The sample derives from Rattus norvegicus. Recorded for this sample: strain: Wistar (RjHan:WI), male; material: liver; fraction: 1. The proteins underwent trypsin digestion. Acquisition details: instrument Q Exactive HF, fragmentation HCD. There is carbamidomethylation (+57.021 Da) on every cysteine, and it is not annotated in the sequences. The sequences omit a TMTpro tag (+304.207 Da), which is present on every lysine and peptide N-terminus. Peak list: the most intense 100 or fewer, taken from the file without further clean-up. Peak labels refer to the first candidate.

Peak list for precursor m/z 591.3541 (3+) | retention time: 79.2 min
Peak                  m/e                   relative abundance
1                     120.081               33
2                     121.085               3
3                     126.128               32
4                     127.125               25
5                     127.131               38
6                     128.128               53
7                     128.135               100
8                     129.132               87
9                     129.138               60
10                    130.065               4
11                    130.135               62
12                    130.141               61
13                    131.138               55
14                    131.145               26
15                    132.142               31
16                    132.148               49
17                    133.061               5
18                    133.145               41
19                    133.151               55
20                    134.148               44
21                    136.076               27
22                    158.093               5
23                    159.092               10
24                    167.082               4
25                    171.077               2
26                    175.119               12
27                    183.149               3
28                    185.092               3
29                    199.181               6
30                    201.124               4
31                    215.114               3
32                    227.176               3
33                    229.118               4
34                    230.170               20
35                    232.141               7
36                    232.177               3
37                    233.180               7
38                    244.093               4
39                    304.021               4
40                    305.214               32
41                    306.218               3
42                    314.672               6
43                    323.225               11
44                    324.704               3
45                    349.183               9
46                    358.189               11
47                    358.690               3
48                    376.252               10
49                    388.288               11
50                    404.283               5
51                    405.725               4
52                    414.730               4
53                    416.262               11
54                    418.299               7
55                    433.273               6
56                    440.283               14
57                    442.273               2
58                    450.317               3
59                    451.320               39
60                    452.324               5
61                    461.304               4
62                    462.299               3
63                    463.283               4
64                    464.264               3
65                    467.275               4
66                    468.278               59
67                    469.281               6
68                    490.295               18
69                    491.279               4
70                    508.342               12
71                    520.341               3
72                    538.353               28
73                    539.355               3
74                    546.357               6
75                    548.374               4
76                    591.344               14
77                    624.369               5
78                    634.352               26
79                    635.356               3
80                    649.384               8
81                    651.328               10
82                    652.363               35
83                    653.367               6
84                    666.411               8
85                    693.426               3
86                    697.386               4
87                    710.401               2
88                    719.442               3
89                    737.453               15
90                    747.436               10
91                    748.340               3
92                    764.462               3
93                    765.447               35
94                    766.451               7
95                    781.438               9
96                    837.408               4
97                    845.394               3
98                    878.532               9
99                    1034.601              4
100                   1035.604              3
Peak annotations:
ion	m/z
y(1)	451.320
y(2)	538.353
y(3)	666.411
y(4)	781.438
b(1)	468.278
b(3)	652.363
b(4)	765.447
b(5)	878.532
y(2)-H2O	520.341
y(3)-NH3	649.384
y(3)-H2O(2+)	324.704
b(3)-H2O	634.352
b(4)-H2O	747.436
a(1)	440.283
a(3)	624.369
a(4)	737.453
internal PS-H2O	167.082
internal PS	185.092
internal II-CO	199.181
internal SI	201.124
internal II	227.176
internal ID	229.118
internal DQ	244.093
Imm-Y	136.076
intact tag	305.214
reporter ion	126.128
reporter ion	127.125
reporter ion	127.131
reporter ion	128.128
reporter ion	128.135
reporter ion	129.132
reporter ion	129.138
reporter ion	130.135
reporter ion	130.141
reporter ion	131.138
reporter ion	131.145
reporter ion	132.142
reporter ion	132.148
reporter ion	133.145
reporter ion	133.151
reporter ion	134.148
intact tag M+1	306.218
y(1) M+1	452.324
b(1) M+1	469.281
y(2) M+1	539.355
b(3)-H2O M+1	635.356
b(3) M+1	653.367
b(4) M+1	766.451
Matches:
* YPSIIIDQSK: almost certain, 99%
Formula: C69[13C]14H136N14[15N]4O23; Monoisotopic mass: 1771.0377 Da; Backbone bonds with an ion: 8 of 9; Species: Rattus norvegicus; Observed mass: 1771.040 Da; Order taken from the database: P2-S3